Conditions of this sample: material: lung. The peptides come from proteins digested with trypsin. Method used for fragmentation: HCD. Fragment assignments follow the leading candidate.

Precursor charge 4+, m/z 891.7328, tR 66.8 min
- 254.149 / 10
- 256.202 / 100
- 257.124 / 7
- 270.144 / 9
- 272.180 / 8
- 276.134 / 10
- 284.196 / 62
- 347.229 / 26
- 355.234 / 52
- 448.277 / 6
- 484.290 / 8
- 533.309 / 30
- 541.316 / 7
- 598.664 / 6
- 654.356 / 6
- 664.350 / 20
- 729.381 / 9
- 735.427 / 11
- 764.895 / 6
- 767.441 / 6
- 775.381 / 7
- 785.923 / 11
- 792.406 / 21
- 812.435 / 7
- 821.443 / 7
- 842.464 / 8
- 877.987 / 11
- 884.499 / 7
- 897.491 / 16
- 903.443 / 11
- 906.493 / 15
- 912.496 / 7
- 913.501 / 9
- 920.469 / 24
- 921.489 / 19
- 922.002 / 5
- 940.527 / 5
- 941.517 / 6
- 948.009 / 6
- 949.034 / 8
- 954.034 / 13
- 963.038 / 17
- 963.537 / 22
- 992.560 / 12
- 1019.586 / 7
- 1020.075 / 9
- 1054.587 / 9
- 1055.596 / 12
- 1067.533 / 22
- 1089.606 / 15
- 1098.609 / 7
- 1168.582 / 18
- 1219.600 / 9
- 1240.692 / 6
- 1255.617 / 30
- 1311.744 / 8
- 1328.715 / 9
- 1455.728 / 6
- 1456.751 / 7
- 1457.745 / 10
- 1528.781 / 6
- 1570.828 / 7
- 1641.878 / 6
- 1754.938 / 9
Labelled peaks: a2 = 256.202, internal QQ = 257.124, internal FQ = 276.134, b2 = 284.196, y3 = 347.229, b3 = 355.234, y4 = 533.309, y5 = 664.350, y6-17 = 775.381, y6 = 792.406, b16-18^2 = 897.491, y7-17 = 903.443, b16^2 = 906.493, y7 = 920.469, b17-18^2 = 954.034, b17^2 = 963.038, b17^2 M+1 = 963.537, b18^2 = 1019.586, y8 = 1067.533, b20-18^2 = 1089.606, b20^2 = 1098.609, y9 = 1168.582, b23-17^2 = 1240.692, y10 = 1255.617, b11 = 1311.744, y12 = 1455.728
Peptide: (+57.02)-IIAPPERKYSVWIGGSILASLSTFQQMWISK, fair